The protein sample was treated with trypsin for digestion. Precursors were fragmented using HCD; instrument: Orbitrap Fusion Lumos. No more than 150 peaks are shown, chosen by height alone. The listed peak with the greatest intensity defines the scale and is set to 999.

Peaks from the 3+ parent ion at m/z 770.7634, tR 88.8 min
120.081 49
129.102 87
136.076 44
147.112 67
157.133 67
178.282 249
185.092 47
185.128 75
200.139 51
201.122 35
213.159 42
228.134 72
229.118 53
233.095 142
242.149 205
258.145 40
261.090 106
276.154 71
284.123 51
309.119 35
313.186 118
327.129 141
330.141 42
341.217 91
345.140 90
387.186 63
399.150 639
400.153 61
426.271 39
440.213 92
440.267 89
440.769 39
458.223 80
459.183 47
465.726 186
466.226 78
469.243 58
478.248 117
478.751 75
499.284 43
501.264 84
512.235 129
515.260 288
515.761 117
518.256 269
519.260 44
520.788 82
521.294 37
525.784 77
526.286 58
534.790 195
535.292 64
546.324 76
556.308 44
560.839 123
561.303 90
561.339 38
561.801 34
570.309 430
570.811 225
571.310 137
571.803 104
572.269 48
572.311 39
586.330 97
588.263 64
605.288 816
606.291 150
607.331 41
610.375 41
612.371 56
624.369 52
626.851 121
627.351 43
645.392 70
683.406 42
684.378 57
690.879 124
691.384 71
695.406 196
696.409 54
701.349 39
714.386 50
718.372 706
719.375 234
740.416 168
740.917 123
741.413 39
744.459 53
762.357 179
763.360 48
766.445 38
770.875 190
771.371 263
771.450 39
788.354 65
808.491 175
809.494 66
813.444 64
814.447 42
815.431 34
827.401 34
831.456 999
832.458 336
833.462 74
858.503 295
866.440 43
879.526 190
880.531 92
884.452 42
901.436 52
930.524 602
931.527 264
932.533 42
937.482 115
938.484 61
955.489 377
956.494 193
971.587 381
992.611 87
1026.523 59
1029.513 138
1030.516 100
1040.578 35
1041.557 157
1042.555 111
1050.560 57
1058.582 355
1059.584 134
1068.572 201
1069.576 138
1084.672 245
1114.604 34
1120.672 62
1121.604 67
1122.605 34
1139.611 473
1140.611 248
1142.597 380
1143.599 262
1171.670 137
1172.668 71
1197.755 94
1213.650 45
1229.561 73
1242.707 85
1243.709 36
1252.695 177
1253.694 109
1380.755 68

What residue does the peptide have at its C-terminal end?
K, that is, lysine.

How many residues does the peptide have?
Number of residues: 21.

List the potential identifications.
{"EMPVKVEAAIALQVLISNQEK": 0.99}

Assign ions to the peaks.
ion	m/z
y1-H2O	129.102
y1	147.112
internal-AI-CO	157.133
internal-AI	185.128
internal-QV-CO	200.139
internal-IS	201.122
internal-VL	213.159
internal-QV	228.134
internal-VE	229.118
a2	233.095
internal-LQ	242.149
y2-H2O	258.145
b2	261.090
y2	276.154
internal-ALQ	313.186
internal-SNQ	330.141
internal-LQV	341.217
y3-NH3	387.186
internal-IALQ	426.271
internal-SNQE	459.183
b9-H2O++	469.243
b9++	478.248
b9++ isotope	478.751
y4	518.256
y4 isotope	519.260
y9-H2O++	520.788
y9-H2O++ isotope	521.294
b10-H2O++	525.784
b10-H2O++ isotope	526.286
b10++	534.790
b10++ isotope	535.292
b11-H2O++	561.303
b11-H2O++ isotope	561.801
b11++	570.309
b11++ isotope	570.811
b11++ 2nd isotope	571.310
y5-NH3	588.263
y5	605.288
y5 isotope	606.291
internal-PVKVEA	624.369
b12++	626.851
b12++ isotope	627.351
b6	684.378
b13++	690.879
b13++ isotope	691.384
y6-NH3	701.349
y6	718.372
y6 isotope	719.375
b14++	740.416
b14++ isotope	740.917
b14++ 2nd isotope	741.413
y7-H2O	813.444
y7-H2O isotope	814.447
y7	831.456
y7 isotope	832.458
y7 2nd isotope	833.462
b8-H2O	866.440
b8	884.452
y8	930.524
y8 isotope	931.527
y8 2nd isotope	932.533
b9-H2O	937.482
b9-H2O isotope	938.484
b9	955.489
b9 isotope	956.494
y9-H2O	1040.578
y9-NH3	1041.557
y9-NH3 isotope	1042.555
b10-H2O	1050.560
y9	1058.582
y9 isotope	1059.584
b10	1068.572
b10 isotope	1069.576
b11-H2O	1121.604
b11-H2O isotope	1122.605
b11	1139.611
b11 isotope	1140.611
y10	1171.670
y10 isotope	1172.668
y11	1242.707
y11 isotope	1243.709
b12	1252.695
b12 isotope	1253.694
b13	1380.755

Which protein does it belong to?
Importin-7 (IPO7, O95373), residues 510 to 530.

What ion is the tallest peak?
m/z 831.456 is labelled y7, which refers to the last 7 residues (LISNQEK), charge 1+.

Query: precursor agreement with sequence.
Computed m/z 770.7628, giving +0.8 ppm error.

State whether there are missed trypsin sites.
1, namely after K5.